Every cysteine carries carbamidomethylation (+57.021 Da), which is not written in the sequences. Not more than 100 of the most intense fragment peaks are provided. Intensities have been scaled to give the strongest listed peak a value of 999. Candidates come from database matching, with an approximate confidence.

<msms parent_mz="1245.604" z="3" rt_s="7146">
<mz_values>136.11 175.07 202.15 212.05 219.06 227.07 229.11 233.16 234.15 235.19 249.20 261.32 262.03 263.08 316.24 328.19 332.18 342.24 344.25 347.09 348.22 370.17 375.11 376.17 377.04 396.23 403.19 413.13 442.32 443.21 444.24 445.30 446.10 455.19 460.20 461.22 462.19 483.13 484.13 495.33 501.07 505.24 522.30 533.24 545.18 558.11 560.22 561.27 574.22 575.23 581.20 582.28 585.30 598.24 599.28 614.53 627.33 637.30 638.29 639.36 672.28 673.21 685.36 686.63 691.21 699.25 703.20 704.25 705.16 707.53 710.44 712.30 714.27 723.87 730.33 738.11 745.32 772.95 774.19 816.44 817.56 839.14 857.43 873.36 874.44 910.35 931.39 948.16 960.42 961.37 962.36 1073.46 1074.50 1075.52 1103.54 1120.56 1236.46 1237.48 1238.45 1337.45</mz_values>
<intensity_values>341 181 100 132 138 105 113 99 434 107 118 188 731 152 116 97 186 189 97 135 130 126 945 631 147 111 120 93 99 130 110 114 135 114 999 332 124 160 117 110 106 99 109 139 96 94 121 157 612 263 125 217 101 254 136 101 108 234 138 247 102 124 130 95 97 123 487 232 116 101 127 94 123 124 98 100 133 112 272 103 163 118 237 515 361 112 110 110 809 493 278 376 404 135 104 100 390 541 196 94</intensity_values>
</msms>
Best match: NFLFDPASNIDTGTAYLAM(ox)LNNVYLSGIENPTSR
Assignment confidence: very likely
Other contenders: nothing close
Mods: oxidation on M19
Intensity explained: 44%
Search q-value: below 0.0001
Order not fixed by the main ion series: N1-L3, F4-D5, P6-L17, A18-V23, P31-S33
Labelled peaks:
y1+: 175.07
y4+: 460.20
y5+: 574.22
y6+: 703.20
y7+: 816.44
y8+: 873.36
y9+: 960.42
y10+: 1073.46
y11+: 1236.46
y17++: 948.16
b3+: 375.11
b5+: 637.30
a2+: 234.15
a3+: 347.09
y2+ or b2+: 262.03
Y immonium: 136.11
y4+ M+1: 461.22
y5+ M+1: 575.23
y6+ M+1: 704.25
y8+ M+1: 874.44
y9+ M+1: 961.37

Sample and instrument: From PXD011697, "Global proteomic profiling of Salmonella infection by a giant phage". The material is from Salmonella phage SPN3US. The sample: material: cells; medium: M9CA medium with glucose. Enzyme used for proteolysis: trypsin. The measurements were made on Orbitrap Fusion Lumos. Fragment tolerance: 0.5 m/z.